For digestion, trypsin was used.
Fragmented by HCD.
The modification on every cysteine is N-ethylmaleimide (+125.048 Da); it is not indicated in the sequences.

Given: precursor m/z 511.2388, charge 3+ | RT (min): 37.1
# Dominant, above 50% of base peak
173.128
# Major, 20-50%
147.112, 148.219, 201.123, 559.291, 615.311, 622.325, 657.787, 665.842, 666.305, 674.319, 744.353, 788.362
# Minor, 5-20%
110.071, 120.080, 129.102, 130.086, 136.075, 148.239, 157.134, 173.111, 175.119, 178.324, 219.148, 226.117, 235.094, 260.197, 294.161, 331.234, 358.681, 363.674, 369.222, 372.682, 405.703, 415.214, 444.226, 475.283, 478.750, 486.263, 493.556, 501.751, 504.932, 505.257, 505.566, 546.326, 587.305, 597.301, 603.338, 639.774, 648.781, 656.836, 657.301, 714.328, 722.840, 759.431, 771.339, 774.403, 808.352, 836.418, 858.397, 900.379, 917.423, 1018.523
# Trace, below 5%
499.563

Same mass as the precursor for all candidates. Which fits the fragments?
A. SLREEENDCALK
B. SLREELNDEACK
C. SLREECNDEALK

Option: A; peptide: SLREEENDCALK.

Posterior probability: 0.99
Fragment ions: {"129.102": "y_1-H2O", "130.086": "y_1-NH3", "147.112": "y_1", "173.128": "a_2", "201.123": "b_2", "260.197": "y_2", "331.234": "y_3", "363.674": "b_6-H2O²⁺", "372.682": "b_6²⁺", "486.263": "b_4", "505.566": "p-NH3³⁺", "559.291": "y_4", "597.301": "b_5-H2O", "615.311": "b_5", "657.787": "y_10-NH3²⁺", "666.305": "y_10²⁺", "674.319": "y_5", "714.328": "y_11-NH3²⁺", "722.840": "y_11²⁺", "744.353": "b_6", "771.339": "y_6-NH3", "788.362": "y_6", "858.397": "b_7", "900.379": "y_7-NH3"}